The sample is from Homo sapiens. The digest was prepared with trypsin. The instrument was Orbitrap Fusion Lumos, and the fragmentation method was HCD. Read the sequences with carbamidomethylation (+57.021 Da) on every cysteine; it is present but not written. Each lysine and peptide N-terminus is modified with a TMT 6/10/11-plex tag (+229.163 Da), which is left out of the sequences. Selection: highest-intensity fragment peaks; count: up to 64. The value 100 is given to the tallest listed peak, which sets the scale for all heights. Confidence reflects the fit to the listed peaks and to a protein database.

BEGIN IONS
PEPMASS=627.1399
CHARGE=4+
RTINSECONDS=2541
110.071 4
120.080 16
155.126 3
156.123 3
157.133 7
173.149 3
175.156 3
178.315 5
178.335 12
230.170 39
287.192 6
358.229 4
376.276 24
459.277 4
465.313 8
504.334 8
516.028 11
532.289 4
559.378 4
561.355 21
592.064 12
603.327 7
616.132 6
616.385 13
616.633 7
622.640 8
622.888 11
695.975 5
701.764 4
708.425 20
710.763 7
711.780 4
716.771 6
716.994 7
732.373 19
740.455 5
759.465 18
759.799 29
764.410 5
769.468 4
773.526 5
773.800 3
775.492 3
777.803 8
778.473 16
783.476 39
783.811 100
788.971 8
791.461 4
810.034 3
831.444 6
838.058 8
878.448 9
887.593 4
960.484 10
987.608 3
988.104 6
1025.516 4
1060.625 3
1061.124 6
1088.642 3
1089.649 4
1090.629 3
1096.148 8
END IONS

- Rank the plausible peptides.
  GSGTAEVELKKGATLK (confidence 99%)

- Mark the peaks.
  y1 at 376.276, y7++ at 716.994, y8+++ at 516.028, y9++ at 838.058, y10++ at 887.593, y10+++ at 592.064, y15+++ at 740.455, b1 at 287.192, b4 at 532.289, b5 at 603.327, b6 at 732.373, b7 at 831.444, b8 at 960.484, b15+++ at 710.763, parent-H2O++++ at 622.640, parent-NH3++++ at 622.888, cleaved tag at 230.170